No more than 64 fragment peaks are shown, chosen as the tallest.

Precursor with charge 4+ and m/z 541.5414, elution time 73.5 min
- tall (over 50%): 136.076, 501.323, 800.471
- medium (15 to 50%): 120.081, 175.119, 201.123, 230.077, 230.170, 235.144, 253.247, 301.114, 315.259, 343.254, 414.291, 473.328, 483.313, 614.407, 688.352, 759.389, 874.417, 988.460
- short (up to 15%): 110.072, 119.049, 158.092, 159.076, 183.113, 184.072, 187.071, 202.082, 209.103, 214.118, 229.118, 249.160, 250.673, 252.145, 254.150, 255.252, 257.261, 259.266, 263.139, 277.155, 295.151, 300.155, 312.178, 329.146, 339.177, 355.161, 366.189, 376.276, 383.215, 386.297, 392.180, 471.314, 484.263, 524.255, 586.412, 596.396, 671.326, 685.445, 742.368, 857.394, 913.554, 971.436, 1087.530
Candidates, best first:
1. [TMT6plex]-LASLADLYVNDAFGTAHR	very high, 99%
Formula: C94[13C]4H152N25[15N]O29
Monoisotopic mass: 2162.1323 Da
Precursor mass error: +1.9 ppm
Share of listed intensity explained: 93%
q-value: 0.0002
Explained peaks: 110.072 (imm. H) | 120.081 (imm. F) | 136.076 (imm. Y) | 158.092 (y1-NH3+) | 159.076 (internal AS) | 175.119 (y1+) | 183.113 (internal SL-H2O) | 187.071 (internal AD) | 201.123 (internal SL) | 202.082 (internal ND-CO) | 209.103 (internal AH) | 214.118 (internal VN) | 229.118 (internal DL) | 230.077 (internal ND) | 230.170 (cleaved tag) | 235.144 (internal YV-CO) | 249.160 (internal LY-CO) | 263.139 (internal YV) | 277.155 (internal LY) | 295.151 (y2-NH3+) | 300.155 (internal LAD) | 301.114 (internal NDA) | 312.178 (y2+) | 315.259 (a1+) | 329.146 (internal VND) | 343.254 (b1+) | 366.189 (y3-NH3+) | 383.215 (y3+) | 386.297 (a2+) | 392.180 (internal DLY) | 414.291 (b2+) | 473.328 (a3+) | 483.313 (b3-H2O+) | 484.263 (y4+) | 501.323 (b3+) | 524.255 (y5-NH3+) | 586.412 (a4+) | 596.396 (b4-H2O+) | 614.407 (b4+) | 671.326 (y6-NH3+) | 685.445 (b5+) | 688.352 (y6+) | 742.368 (y7-NH3+) | 759.389 (y7+) | 800.471 (b6+) | 857.394 (y8-NH3+) | 874.417 (y8+) | 913.554 (b7+) | 971.436 (y9-NH3+) | 988.460 (y9+) | 1087.530 (y10+)

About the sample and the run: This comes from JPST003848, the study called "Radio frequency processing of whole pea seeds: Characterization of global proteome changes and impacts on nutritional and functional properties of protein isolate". This sample is of Lathyrus oleraceus subsp. oleraceus origin. Experimental condition: material: seed protein isolate. Proteins were proteolysed with trypsin. Instrument used: Q Exactive.